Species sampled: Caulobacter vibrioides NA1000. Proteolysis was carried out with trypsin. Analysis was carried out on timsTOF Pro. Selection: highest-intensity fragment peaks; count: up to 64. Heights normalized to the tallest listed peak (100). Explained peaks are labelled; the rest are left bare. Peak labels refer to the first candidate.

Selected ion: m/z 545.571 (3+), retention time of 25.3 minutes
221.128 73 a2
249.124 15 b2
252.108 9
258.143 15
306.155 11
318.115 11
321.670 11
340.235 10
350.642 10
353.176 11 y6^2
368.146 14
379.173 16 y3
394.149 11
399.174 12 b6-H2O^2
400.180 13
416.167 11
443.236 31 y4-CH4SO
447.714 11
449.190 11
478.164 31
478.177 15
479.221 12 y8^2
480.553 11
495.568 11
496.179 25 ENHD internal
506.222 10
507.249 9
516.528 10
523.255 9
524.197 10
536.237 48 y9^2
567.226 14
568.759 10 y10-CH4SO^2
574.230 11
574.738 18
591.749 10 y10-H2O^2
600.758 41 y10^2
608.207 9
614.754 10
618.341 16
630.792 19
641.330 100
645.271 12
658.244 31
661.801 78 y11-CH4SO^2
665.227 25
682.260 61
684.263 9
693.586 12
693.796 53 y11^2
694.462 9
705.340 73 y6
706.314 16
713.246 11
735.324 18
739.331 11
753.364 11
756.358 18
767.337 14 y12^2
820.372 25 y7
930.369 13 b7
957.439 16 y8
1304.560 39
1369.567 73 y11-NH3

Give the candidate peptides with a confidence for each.
TFWENHDPTQGM[Oxidation]R
Match confidence: 99%
Competing matches: none

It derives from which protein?
Peptide methionine sulfoxide reductase MsrA 1 (msrA1, Q9A9I6), residues 116 to 128.

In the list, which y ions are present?
y3, y6, y7, y8, y9, y10, y11 and y12.